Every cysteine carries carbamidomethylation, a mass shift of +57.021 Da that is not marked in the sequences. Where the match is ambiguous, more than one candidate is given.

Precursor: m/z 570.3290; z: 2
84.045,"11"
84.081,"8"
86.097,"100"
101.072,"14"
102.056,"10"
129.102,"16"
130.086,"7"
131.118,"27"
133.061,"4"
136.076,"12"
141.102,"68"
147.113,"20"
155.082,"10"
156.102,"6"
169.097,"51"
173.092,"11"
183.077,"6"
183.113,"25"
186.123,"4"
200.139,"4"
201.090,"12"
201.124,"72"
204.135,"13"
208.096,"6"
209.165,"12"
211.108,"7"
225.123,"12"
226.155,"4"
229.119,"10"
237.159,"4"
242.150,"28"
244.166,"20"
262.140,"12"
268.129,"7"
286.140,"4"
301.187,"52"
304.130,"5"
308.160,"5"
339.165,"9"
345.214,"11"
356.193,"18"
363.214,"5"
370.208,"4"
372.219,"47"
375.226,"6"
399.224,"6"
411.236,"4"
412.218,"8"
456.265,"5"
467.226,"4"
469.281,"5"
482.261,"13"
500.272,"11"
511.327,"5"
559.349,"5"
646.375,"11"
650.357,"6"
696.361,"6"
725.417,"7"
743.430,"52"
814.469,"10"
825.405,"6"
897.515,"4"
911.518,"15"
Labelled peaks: [(147.113, "y1 +K"), (244.166, "y2 +P"), (345.214, "y3 +T"), (559.349, "y5 +TL"), (646.375, "y6 +S"), (743.430, "y7 +P"), (372.219, "y7++"), (814.469, "y8 +A"), (911.518, "y9 +P"), (456.265, "y9++"), (229.119, "b2 +EV"), (129.102, "y1-H2O"), (130.086, "y1-NH3"), (226.155, "y2-H2O"), (725.417, "y7-H2O"), (363.214, "y7-H2O++"), (399.224, "y8-NH3++"), (211.108, "b2-H2O"), (308.160, "b3-H2O"), (102.056, "a1"), (201.124, "a2"), (141.102, "internal PA-CO"), (169.097, "internal PA"), (268.129, "internal PST-H2O"), (286.140, "internal PST"), (500.272, "internal PSTLT"), (84.045, "immonium E-H2O"), (84.081, "immonium K-NH3"), (86.097, "immonium L/I")]
Likeliest peptide: EVPAPSTLTPK, probability 0.90
Chemical formula: C51H86N12O17 | Intensity explained: 62% | Backbone bonds with an ion: 8 of 10 | Organism: Felis catus | Order taken from the database: E1-V2, T7-L8
Looks chimeric with: LQNLQLQPGK, charge 2, m/z 569.83; its peaks: y2 204.135, b2 242.150, y3 301.187, b3 356.193, b4 469.281, y8 897.515

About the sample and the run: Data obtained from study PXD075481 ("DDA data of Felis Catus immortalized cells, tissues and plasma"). Organism(s): Felis catus. The protease here was trypsin. Spectra from Q Exactive HF, fragmentation method HCD.